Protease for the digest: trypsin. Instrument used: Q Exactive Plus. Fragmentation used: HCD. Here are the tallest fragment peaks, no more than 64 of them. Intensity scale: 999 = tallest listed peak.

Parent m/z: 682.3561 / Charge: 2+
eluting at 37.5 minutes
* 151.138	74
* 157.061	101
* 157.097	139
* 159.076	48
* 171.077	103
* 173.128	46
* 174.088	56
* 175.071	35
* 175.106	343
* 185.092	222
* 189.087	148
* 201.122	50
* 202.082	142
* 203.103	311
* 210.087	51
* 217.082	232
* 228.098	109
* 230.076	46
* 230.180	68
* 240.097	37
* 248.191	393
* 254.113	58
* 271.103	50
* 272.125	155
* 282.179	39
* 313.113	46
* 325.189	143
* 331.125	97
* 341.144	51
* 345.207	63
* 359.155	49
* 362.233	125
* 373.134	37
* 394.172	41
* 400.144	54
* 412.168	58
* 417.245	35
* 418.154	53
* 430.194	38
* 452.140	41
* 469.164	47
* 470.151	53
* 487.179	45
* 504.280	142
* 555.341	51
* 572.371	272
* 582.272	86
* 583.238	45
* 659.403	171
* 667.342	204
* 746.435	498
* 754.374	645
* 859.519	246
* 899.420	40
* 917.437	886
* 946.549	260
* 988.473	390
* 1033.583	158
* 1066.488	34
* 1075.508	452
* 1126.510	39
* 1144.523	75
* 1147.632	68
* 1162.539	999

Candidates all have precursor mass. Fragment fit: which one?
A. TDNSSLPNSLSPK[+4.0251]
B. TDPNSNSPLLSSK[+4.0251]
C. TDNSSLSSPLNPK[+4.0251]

Answer: C, TDNSSLSSPLNPK[+4.0251]. Matching b and y ions: 11 for A, 3 for B and 13 for C.

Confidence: secure, 99%
What each peak is: y(1) +K[+4.0251] = 151.138; y(2) +P = 248.191; y(3) +N = 362.233; y(5) +PL = 572.371; y(6) +S = 659.403; y(7) +S = 746.435; y(8) +L = 859.519; y(9) +S = 946.549; y(10) +S = 1033.583; y(11) +N = 1147.632; b(2) +TD = 217.082; b(3) +N = 331.125; b(4) +S = 418.154; y(2)-H2O = 230.180; y(3)-NH3 = 345.207; y(5)-NH3 = 555.341; b(3)-H2O = 313.113; b(4)-H2O = 400.144; b(5)-H2O = 487.179; a(2) = 189.087; SSP-H2O internal = 254.113; SSP internal = 272.125; PLN internal = 325.189